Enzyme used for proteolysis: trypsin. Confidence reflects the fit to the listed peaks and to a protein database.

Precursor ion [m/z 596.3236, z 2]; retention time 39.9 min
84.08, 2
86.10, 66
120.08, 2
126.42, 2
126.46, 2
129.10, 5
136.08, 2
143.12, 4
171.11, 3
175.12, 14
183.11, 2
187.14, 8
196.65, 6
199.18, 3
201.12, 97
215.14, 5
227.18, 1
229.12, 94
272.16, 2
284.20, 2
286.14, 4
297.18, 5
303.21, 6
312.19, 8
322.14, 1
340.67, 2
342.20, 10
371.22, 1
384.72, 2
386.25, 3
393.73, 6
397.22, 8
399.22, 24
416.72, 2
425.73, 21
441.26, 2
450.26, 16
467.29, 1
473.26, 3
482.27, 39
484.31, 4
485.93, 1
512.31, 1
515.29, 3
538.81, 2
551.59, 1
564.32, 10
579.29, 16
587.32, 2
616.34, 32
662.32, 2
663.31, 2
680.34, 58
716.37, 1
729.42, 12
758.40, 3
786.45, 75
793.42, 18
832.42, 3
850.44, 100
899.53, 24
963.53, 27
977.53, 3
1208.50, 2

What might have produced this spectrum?
1) DLLGLTEM[Oxidation]KR [almost certain]

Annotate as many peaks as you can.
| m/z | ion |
|---|---|
| 175.12 | y1 |
| 303.21 | y2 |
| 579.29 | y4 |
| 680.34 | y5 |
| 340.67 | y5²⁺ |
| 793.42 | y6 |
| 397.22 | y6²⁺ |
| 850.44 | y7 |
| 425.73 | y7²⁺ |
| 963.53 | y8 |
| 482.27 | y8²⁺ |
| 538.81 | y9²⁺ |
| 229.12 | b2 |
| 342.20 | b3 |
| 399.22 | b4 |
| 512.31 | b5 |
| 386.25 | y3-CH4SO |
| 515.29 | y4-CH4SO |
| 616.34 | y5-CH4SO |
| 662.32 | y5-H2O |
| 663.31 | y5-NH3 |
| 786.45 | y7-CH4SO |
| 393.73 | y7-CH4SO²⁺ |
| 416.72 | y7-H2O²⁺ |
| 899.53 | y8-CH4SO |
| 473.26 | y8-H2O²⁺ |
| 201.12 | a2 |
| 484.31 | a5 |
| 564.32 | parent-CH4SO²⁺ |
| 587.32 | parent-H2O²⁺ |
| 143.12 | internal-LG-CO |
| 171.11 | internal-LG |
| 187.14 | internal-LT-CO |
| 199.18 | internal-LL-CO |
| 215.14 | internal-LT |
| 227.18 | internal-LL |
| 284.20 | internal-LLG |
| 84.08 | K-NH3 immonium |
| 86.10 | L/I immonium |

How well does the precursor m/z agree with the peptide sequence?
Theoretical m/z = 596.3237, thus error = -0.2 ppm.

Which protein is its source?
Importin N-terminal domain-containing protein (SMACR_02502, A0A8S8ZG42), residues 521 to 530.

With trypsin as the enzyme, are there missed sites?
Uncut after K9; total 1.

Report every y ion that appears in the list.
y1, y2, y4, y5, y6, y7, y8 and y9.